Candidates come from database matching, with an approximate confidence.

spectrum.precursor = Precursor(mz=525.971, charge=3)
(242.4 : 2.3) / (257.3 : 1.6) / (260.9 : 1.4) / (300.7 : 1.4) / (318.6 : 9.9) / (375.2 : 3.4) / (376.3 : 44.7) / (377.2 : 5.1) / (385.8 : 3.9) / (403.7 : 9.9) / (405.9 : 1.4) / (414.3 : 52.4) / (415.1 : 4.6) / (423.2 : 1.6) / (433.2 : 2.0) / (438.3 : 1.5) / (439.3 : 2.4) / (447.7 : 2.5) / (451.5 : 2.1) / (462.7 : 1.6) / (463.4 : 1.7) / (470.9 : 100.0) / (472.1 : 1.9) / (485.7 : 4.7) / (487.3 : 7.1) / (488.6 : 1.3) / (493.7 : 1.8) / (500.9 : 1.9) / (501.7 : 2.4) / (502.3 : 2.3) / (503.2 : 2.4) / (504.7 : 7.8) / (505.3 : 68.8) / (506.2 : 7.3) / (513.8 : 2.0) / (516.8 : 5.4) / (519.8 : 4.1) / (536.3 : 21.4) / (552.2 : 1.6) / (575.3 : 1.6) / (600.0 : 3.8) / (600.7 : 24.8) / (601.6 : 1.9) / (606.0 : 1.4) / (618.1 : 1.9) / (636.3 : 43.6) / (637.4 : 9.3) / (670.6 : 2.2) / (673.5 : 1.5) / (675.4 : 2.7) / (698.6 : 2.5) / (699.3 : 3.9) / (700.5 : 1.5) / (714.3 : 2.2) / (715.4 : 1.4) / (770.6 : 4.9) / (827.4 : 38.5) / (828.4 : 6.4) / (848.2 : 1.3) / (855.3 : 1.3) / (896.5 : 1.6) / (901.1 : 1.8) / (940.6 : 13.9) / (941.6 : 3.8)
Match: (tmt)-MAAPVAGLMEK(tmt)
Match probability: 99%
Not ruled out: n/a
Mods: a TMT 6/10/11-plex tag on the N-terminus and a TMT 6/10/11-plex tag on K11; Explained intensity: 84%; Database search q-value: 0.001; Protein: (E3-independent) E2 ubiquitin-conjugating enzyme UBE2O (Ube2o, Q6ZPJ3); Location: 788-798; Measured neutral mass: 1574.891 Da; Order not fixed by the main ion series: M1-A3, P4-V5
Fragment ions: 318.6 y3^2+, 375.2 y4^2+, 376.3 y1, 377.2 y1 isotope, 385.8 b6^2+, 403.7 y5^2+, 414.3 b7^2+, 439.3 y6^2+, 470.9 b8^2+, 487.3 y2-H2O, 503.2 b3, 505.3 y2, 506.2 y2 isotope, 536.3 b9^2+, 600.7 b10^2+, 636.3 y3, 637.4 y3 isotope, 699.3 b5, 700.5 b5 isotope, 770.6 b6, 827.4 b7, 828.4 b7 isotope, 940.6 b8, 941.6 b8 isotope

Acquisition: The study's record names Homo sapiens and Mus musculus. Recorded for this sample: material: sorted blood reticulocytes; method: TMT multiplexed, SPS-MS3 with FAIMS; fraction: BPRP fraction 01. Digestion of the proteins employed trypsin. The data were collected using CID fragmentation. MS2 resolution: low (0.5 m/z tolerance).